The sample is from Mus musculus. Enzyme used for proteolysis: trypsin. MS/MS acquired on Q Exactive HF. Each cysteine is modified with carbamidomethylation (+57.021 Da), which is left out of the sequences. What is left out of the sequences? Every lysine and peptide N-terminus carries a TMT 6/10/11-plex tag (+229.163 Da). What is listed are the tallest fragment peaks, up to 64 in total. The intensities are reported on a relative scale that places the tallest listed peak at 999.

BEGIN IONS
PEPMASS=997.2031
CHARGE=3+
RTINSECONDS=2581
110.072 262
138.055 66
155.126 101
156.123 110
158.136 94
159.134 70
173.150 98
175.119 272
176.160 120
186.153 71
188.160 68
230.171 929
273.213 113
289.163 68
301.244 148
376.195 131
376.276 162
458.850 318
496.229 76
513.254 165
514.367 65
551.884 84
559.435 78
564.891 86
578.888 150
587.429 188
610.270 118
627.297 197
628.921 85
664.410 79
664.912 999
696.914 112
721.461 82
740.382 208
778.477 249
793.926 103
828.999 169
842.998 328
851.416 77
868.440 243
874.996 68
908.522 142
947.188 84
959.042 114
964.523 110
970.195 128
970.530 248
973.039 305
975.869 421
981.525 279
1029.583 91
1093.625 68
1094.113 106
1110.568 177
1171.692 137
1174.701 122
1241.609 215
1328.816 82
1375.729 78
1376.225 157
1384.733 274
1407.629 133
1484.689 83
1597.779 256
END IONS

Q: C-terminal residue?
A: It is arginine (R).

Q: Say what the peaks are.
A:
y1	175.119
y2	289.163
y3	376.195
y4	513.254
y5	627.297
y6	740.382
y7	868.440
y8	981.525
y9	1110.568
y10	1241.609
y12	1484.689
y13	1597.779
b1	587.429
b6^2	696.914
b9^2	874.996
y4-17	496.229
y5-17	610.270
y7-17	851.416
b6-64	1328.816
a1	559.435
prec-64^3	975.869
imm H	110.072
tag ion	230.171

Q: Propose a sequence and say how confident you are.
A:
* KKM(+15.99)EGDLNEMEIQLNHSNR [99%]